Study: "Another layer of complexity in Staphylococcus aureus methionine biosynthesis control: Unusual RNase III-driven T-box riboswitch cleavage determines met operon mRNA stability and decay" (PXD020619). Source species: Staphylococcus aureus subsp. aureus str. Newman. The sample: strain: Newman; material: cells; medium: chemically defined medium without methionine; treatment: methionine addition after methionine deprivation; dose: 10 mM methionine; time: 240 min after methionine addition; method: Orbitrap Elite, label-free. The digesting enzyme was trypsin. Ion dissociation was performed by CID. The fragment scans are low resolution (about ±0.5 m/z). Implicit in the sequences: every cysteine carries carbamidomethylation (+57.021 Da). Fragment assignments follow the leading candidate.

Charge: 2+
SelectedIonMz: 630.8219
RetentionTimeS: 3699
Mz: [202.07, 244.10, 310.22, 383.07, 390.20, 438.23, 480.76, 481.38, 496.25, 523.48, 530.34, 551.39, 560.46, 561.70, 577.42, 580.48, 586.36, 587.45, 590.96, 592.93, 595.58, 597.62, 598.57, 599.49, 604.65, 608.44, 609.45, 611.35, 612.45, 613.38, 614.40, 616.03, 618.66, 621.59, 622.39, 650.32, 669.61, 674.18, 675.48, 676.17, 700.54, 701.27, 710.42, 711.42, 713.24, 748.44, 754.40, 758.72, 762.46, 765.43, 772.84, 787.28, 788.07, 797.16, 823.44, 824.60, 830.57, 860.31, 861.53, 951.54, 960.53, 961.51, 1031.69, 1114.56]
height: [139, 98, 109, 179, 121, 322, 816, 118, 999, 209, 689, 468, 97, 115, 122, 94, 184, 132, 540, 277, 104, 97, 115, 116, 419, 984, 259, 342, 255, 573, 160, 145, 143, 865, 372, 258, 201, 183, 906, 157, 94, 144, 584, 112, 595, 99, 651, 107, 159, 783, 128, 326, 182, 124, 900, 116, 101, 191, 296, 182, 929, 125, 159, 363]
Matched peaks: y2 +YK = 310.22 | y3 +W = 496.25 | y4 +D = 611.35 | y5 +V = 710.42 | y6 +L = 823.44 | y7 +H = 960.53 | y7++ = 480.76 | y8++ +V = 530.34 | b2 +SN = 202.07 | b4 +VH = 438.23 | b5 +L = 551.39 | b6 +V = 650.32 | b7 +D = 765.43 | b8 +W = 951.54 | b9 +Y = 1114.56 | b7-NH3 = 748.44 | prec-H2O++ = 621.59 | y5 M+1 = 711.42 | y6 M+1 = 824.60 | y7 M+1 = 961.51
Peptide candidates: {"SNVHLVDWYK": 0.99}
Mods: none
Intensity explained: 46%
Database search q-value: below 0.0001
Protein match: O-acetyltransferase OatA (oatA, Q99R71)
Residues: 554-563